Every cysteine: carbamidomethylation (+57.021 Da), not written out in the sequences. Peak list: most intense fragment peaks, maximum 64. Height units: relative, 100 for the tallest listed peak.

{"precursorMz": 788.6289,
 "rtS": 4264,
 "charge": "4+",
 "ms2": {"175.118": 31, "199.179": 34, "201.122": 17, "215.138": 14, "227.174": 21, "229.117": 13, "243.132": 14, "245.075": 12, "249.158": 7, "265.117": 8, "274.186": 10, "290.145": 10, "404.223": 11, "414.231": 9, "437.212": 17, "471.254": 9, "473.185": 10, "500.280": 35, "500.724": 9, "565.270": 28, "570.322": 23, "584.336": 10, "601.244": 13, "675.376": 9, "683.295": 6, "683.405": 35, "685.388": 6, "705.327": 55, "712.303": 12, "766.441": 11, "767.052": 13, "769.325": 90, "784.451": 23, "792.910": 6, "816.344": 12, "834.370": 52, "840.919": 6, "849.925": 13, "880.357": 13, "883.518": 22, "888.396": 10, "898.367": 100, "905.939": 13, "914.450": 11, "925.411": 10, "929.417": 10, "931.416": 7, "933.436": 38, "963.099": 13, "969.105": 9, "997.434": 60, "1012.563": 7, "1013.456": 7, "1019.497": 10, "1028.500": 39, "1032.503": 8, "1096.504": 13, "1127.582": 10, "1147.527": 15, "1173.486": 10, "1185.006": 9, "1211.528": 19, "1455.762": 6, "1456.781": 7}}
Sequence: VGKEGVITVEDGTGLQDELDVVEGM(ox)QFDR
Confidence in the match: 0.99
PTMs: oxidation on M25
Elemental formula: C133H215N35O51S
Calculated monoisotopic mass: 3150.5027 Da
Precursor error: -5.1 ppm
Measured neutral mass: 3150.486 Da
Peak labels: y(1) (175.118); int. TV (201.122); int. IT (215.138); int. VE (229.117); int. EL (243.132); int. ED (245.075); y(2) (290.145); b(4) (414.231); y(3) (437.212); b(5) (471.254); int. DELD (473.185); y(4) (565.270); b(6) (570.322); b(7) (683.405); y(6)-64 (705.327); y(5) (712.303); b(8)-18 (766.441); y(6) (769.325); b(8) (784.451); y(7)-64 (834.370); b(17)-18^2 (840.919); b(17)^2 (849.925); y(7)-18 (880.357); b(9) (883.518); y(7) (898.367); b(18)-17^2 (905.939); b(18)^2 (914.450); y(16)-17^2 (925.411); y(8)-64 (933.436); y(8) (997.434); b(10) (1012.563); b(20)-18^2 (1019.497); b(20)^2 (1028.500); y(9)-64 (1032.503); y(9) (1096.504); b(11) (1127.582); y(10)-64 (1147.527); y(10) (1211.528); b(15) (1455.762)

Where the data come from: Cleavage enzyme: trypsin. MS/MS on Orbitrap Fusion Lumos, fragmentation by HCD.